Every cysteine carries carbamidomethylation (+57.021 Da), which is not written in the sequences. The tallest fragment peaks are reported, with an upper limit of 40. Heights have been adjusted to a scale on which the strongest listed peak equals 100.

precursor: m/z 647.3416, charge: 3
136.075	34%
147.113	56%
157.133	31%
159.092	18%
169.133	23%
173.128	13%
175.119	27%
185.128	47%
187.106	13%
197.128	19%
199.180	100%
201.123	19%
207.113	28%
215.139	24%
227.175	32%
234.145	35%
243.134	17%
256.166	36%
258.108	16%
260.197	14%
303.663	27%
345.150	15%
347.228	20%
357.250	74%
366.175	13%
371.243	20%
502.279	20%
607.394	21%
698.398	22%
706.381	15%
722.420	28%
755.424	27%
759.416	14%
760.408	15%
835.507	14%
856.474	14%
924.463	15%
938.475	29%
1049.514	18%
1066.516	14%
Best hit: FSQELLSNGELN[+0.9840]HLPLK
Match probability: 90%
Modified residues: deamidation on N12 | Chemical formula: C87H138N22O28 | Precursor mass error: -1.1 ppm | Intensity explained: 26% | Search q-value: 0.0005 | Source protein: Nucleolar transcription factor 1 (UBTF, P17480) | Measured neutral mass: 1939.003 Da | Order taken from the database: F1-E10, H13-L14
Ion assignments:
136.075	34% = unknown
147.113	56% = y1
157.133	31% = unknown
159.092	18% = unknown
169.133	23% = unknown
173.128	13% = unknown
175.119	27% = unknown
185.128	47% = unknown
187.106	13% = unknown
197.128	19% = unknown
199.180	100% = unknown
201.123	19% = unknown
207.113	28% = a2
215.139	24% = unknown
227.175	32% = unknown
234.145	35% = unknown
243.134	17% = unknown
256.166	36% = unknown
258.108	16% = unknown
260.197	14% = y2
303.663	27% = unknown
345.150	15% = unknown
347.228	20% = unknown
357.250	74% = y3
366.175	13% = internal-LN[+0.9840]H
371.243	20% = unknown
502.279	20% = y9-H2O^2
607.394	21% = y5
698.398	22% = unknown
706.381	15% = unknown
722.420	28% = y6
755.424	27% = unknown
759.416	14% = unknown
760.408	15% = unknown
835.507	14% = y7
856.474	14% = unknown
924.463	15% = unknown
938.475	29% = unknown
1049.514	18% = unknown
1066.516	14% = unknown

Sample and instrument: Organisms in this study: Caenorhabditis elegans and Homo sapiens. Proteins were proteolysed with trypsin. Data were collected with HCD fragmentation on Q Exactive HF.